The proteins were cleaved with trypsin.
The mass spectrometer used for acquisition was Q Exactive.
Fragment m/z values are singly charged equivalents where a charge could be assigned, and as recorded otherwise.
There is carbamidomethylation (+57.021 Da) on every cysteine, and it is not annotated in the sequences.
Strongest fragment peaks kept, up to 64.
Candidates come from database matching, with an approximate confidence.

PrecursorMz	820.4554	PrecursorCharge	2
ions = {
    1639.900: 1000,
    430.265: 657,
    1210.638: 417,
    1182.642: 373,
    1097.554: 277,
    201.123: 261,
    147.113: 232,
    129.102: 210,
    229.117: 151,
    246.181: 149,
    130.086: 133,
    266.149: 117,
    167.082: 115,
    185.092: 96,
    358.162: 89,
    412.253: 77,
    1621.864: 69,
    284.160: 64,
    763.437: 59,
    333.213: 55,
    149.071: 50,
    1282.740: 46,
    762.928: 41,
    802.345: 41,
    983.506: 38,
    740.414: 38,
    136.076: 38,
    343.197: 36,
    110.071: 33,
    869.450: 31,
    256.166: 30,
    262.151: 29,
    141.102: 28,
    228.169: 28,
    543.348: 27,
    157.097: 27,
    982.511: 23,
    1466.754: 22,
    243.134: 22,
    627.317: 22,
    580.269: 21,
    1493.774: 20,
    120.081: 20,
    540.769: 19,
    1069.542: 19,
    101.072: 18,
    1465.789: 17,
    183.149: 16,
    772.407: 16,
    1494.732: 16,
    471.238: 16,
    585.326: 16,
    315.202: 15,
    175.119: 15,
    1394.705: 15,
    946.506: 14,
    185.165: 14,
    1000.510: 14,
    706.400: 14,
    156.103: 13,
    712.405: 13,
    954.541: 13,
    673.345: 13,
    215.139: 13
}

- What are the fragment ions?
  m/z 147.113: y1 +K
m/z 246.181: y2 +V
m/z 333.213: y3 +S
m/z 430.265: y4 +P
m/z 543.348: y5 +I
m/z 243.134: b2 +EI
m/z 983.506: b8
m/z 1097.554: b9 +N
m/z 1210.638: b10 +I
m/z 1394.705: b12 +PS
m/z 1493.774: b13 +V
m/z 129.102: y1-H2O
m/z 130.086: y1-NH3
m/z 228.169: y2-H2O
m/z 315.202: y3-H2O
m/z 412.253: y4-H2O
m/z 540.769: b9-NH3 2+
m/z 215.139: a2
m/z 1182.642: a10
m/z 1465.789: a13
m/z 1639.900: parent
m/z 266.149: internal PSV-H2O
m/z 284.160: internal PSV

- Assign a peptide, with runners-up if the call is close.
  1. EIEIVRENNIPSVK	almost certain, 98%

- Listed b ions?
  b2, b8, b9, b10, b12 and b13.